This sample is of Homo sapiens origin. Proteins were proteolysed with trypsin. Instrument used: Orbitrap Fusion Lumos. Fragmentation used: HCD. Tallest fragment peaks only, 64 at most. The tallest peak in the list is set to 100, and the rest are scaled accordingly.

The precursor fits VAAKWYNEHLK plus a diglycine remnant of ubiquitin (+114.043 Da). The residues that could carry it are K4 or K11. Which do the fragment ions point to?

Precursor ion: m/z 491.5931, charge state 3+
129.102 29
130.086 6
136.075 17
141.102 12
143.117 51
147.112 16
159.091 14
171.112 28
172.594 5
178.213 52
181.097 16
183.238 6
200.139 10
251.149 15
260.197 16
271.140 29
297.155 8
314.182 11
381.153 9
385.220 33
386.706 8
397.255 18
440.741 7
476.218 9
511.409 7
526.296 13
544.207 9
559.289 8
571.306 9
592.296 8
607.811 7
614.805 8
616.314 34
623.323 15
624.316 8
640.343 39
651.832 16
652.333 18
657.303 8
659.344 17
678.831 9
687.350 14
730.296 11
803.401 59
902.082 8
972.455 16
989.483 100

The site that agrees with y3 at 397.255, y6 at 803.401 and y7 at 989.483 is K4 and not K11. VAAK(gg)WYNEHLK, modified at K4.

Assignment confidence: 0.99
Peak identities: 129.102: y1-H2O | 130.086: y1-NH3 | 136.075: immonium Y | 143.117: a2 | 147.112: y1 | 159.091: immonium W | 171.112: b2 | 251.149: int(HL) | 260.197: y2 | 314.182: int(AK(gg)) | 381.153: int(NEH) | 385.220: int(AAK(gg)) | 397.255: y3 | 526.296: y4 | 616.314: y8²⁺ | 640.343: y5 | 651.832: y9²⁺ | 652.333: y9²⁺+i | 678.831: y10-NH3²⁺ | 687.350: y10²⁺ | 803.401: y6 | 972.455: y7-NH3 | 989.483: y7